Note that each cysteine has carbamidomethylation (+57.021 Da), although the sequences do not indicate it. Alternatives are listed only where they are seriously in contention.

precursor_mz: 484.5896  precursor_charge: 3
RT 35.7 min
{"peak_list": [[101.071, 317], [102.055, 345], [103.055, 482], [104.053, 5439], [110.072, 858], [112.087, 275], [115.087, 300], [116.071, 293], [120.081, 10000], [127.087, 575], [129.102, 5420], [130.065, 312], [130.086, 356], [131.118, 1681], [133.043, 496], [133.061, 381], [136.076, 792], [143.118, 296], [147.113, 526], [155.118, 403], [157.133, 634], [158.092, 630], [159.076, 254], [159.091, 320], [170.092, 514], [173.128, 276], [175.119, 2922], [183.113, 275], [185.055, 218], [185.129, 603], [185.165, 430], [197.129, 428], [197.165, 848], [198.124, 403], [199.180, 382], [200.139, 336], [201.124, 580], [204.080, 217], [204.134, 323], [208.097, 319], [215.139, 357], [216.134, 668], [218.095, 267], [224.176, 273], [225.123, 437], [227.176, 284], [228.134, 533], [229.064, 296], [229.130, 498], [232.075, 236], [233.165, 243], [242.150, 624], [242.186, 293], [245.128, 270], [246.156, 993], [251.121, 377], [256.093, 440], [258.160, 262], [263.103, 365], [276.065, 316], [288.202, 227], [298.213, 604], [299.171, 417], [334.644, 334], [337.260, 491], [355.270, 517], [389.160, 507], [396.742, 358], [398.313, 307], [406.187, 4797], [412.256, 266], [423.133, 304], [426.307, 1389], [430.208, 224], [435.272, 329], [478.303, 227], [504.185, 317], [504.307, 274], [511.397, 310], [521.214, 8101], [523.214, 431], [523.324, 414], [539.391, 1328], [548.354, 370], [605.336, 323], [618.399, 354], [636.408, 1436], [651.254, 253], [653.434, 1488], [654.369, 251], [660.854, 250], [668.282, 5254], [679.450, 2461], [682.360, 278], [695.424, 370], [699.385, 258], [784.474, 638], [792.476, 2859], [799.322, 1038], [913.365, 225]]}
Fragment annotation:
ion	m/z
immonium F	120.081
y4	521.214
immonium M	104.053
y5	668.282
y3	406.187
y1	175.119
b6	653.434
b6-NH3	636.408
b4	426.307
b5	539.391
y6	799.322
y2	246.156
b7	784.474
internal-LA-CO	157.133
y1-NH3	158.092
internal-LLA	298.213
internal-LA	185.129
internal-LN	228.134
b3	355.270
y3-NH3	389.160
y2-NH3	229.130
immonium C(cam)	133.043
b3-H2O	337.260
internal-ALN	299.171
internal-LL-CO	199.180
internal-FD	263.103
internal-LN-CO	200.139
y5++	334.644
y4-NH3	504.185
internal-DC	276.065
a5	511.397
a4	398.313
internal-FDC	423.133
b2	242.186
internal-LL	227.176
immonium R-NH3	112.087
b2-H2O	224.176
internal-LALN	412.256
y5-NH3	651.254
internal-CA	232.075
y7	913.365
internal-CA-CO	204.080
Proposed peptide: KLLALNMFDCAR
ID confidence: 99%
Molecular formula: C63H106N18O17S2 | Calculated monoisotopic mass: 1450.7425 Da | Intensity explained: 63% | Bond coverage: 10 of 11 | Observed mass: 1450.747 Da | Residues the ladder does not order: K1-L2

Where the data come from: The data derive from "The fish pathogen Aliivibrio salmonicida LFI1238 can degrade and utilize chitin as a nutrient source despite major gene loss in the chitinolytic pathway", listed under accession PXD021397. Origin (species): Aliivibrio salmonicida LFI1238. Sample details: strain: LFI1238; medium: minimal medium with 1% beta-chitin as sole carbon source; time: mid-exponential phase. The sample was digested using trypsin. Tandem mass spectra were obtained on Q Exactive by means of HCD fragmentation.